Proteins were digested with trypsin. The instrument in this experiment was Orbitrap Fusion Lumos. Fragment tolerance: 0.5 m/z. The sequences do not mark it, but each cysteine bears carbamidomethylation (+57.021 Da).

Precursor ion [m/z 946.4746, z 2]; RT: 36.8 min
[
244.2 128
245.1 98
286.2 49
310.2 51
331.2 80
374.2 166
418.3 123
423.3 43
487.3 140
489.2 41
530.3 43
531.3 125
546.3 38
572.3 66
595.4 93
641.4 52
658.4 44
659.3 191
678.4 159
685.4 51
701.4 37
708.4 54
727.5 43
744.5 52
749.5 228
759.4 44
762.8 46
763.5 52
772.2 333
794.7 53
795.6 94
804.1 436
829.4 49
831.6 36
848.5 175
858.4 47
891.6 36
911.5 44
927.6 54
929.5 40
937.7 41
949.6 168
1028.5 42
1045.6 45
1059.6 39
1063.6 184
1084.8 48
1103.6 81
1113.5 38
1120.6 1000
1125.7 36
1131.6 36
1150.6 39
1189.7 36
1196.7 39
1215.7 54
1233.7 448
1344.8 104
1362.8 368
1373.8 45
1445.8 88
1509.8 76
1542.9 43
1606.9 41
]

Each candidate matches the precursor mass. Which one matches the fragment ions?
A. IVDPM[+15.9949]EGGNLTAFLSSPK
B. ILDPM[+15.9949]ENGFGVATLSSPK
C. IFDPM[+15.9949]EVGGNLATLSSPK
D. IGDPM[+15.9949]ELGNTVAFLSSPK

Answer: D

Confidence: almost certain, 99%
Fragment annotation:
| m/z | ion |
|---|---|
| 244.2 | y2 |
| 286.2 | b3 |
| 331.2 | y3 |
| 418.3 | y4 |
| 530.3 | b5 |
| 531.3 | y5 |
| 641.4 | b6-H2O |
| 659.3 | b6 |
| 678.4 | y6 |
| 744.5 | a7 |
| 749.5 | y7 |
| 804.1 | y15^2 |
| 829.4 | b8 |
| 831.6 | y8-NH3 |
| 848.5 | y8 |
| 937.7 | precursor-H2O^2 |
| 949.6 | y9 |
| 1045.6 | y10-H2O |
| 1063.6 | y10 |
| 1103.6 | y11-NH3 |
| 1120.6 | y11 |
| 1125.7 | b11-H2O |
| 1215.7 | y12-H2O |
| 1233.7 | y12 |
| 1344.8 | y13-H2O |
| 1362.8 | y13 |
| 1509.8 | y14 |
| 1606.9 | y15 |